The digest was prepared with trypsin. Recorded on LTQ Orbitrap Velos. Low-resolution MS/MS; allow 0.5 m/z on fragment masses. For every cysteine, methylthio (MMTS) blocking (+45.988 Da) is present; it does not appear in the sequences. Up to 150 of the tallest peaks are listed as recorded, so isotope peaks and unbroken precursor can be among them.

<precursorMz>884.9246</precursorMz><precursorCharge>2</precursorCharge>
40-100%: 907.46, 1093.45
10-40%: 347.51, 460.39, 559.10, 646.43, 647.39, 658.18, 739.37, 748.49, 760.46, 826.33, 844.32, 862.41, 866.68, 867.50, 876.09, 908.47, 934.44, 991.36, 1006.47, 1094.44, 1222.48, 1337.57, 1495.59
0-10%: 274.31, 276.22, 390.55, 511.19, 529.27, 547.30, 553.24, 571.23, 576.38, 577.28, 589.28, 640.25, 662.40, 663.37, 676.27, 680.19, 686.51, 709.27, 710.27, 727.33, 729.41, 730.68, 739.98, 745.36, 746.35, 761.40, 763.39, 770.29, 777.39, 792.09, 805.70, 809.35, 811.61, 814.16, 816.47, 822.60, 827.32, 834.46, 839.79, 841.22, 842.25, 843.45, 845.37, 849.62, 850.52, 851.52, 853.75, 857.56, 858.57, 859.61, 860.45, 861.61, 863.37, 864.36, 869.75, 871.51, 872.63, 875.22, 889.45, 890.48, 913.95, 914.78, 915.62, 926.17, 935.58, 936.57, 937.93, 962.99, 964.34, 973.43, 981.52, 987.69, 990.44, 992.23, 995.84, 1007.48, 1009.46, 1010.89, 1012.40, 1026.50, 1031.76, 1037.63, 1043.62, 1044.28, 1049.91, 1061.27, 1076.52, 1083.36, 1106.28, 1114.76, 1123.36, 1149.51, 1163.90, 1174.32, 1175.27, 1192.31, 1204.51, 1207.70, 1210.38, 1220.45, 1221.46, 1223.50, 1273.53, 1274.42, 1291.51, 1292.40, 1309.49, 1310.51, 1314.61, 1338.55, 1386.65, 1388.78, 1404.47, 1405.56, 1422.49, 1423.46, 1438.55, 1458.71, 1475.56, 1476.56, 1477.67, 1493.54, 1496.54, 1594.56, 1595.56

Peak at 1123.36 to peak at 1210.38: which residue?
The spacing of 87.02 matches serine (S), whose residue mass is 87.03.

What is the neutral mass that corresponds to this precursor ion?
From (m/z − 1.00728) × 2 we get 1767.835 Da.

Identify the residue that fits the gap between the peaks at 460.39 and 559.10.
For a gap of 98.71, the match is valine (V), with residue mass 99.07.

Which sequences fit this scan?
1. SWGTDESVFNSVLATR, almost certain, 99%

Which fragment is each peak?
276.22 = y2, 460.39 = y4, 559.10 = y5, 646.43 = y6, 760.46 = y7, 907.46 = y8, 1006.47 = y9, 1093.45 = y10, 1222.48 = y11, 1337.57 = y12, 1438.55 = y13, 1495.59 = y14, 748.49 = y14++, 676.27 = b6, 862.41 = b8, 1009.46 = b9, 1123.36 = b10, 1210.38 = b11, 1309.49 = b12, 1422.49 = b13, 1493.54 = b14, 1594.56 = b15, 889.45 = y8-H2O, 1076.52 = y10-NH3, 739.37 = y14-H2O++, 658.18 = b6-H2O, 844.32 = b8-H2O, 991.36 = b9-H2O, 1291.51 = b12-H2O, 1404.47 = b13-H2O, 1475.56 = b14-H2O, 1476.56 = b14-NH3, 876.09 = precursor-H2O++, 647.39 = y6 isotope, 761.40 = y7 isotope, 845.37 = b8-H2O isotope, 863.37 = b8 isotope, 908.47 = y8 isotope, 992.23 = b9-H2O isotope, 1007.48 = y9 isotope, 1094.44 = y10 isotope, 1223.50 = y11 isotope, 1310.51 = b12 isotope, 1338.55 = y12 isotope, 1423.46 = b13 isotope, 1496.54 = y14 isotope